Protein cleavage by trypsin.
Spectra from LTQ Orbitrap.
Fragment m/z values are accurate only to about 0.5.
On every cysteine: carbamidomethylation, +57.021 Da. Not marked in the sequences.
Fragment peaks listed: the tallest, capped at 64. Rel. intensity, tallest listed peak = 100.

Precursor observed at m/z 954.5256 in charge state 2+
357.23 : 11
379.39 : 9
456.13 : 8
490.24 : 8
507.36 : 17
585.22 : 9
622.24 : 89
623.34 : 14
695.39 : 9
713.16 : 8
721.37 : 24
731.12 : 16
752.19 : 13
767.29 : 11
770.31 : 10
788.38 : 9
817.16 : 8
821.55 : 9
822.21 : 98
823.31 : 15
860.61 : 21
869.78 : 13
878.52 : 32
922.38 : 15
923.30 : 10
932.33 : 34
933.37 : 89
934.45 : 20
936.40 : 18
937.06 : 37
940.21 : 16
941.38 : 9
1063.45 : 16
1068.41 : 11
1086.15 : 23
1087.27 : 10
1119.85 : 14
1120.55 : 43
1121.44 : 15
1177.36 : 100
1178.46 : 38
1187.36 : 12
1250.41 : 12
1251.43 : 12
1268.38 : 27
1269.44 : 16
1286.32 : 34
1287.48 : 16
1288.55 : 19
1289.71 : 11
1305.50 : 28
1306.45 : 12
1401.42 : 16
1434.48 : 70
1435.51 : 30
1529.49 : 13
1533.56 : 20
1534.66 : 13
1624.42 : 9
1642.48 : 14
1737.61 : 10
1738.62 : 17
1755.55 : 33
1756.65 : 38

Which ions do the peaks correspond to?
456.13 is b5-H2O, 622.24 is y5, 623.34 is y5 isotope, 713.16 is b7-H2O, 721.37 is y6, 731.12 is b7, 767.29 is y14++, 817.16 is a9 or y15++, 822.21 is y7, 823.31 is y7 isotope, 932.33 is y8-H2O, 940.21 is b10-H2O, 941.38 is b10-H2O isotope, 1063.45 is y9, 1068.41 is b11-H2O, 1086.15 is b11, 1087.27 is b11 isotope, 1120.55 is y10, 1121.44 is y10 isotope, 1177.36 is y11, 1178.46 is y11 isotope, 1187.36 is b12, 1268.38 is b13-H2O, 1269.44 is b13-H2O isotope, 1286.32 is b13, 1287.48 is b13 isotope, 1305.50 is y12, 1306.45 is y12 isotope, 1401.42 is b14, 1434.48 is y13, 1435.51 is y13 isotope, 1529.49 is b15, 1533.56 is y14, 1534.66 is y14 isotope, 1624.42 is b16-H2O, 1642.48 is b16, 1737.61 is b17-H2O, 1738.62 is b17-NH3, 1755.55 is b17, 1756.65 is b17 isotope

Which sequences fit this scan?
1. STSVVEQGGIQTVDQLIK[Label:13C(6)] 99%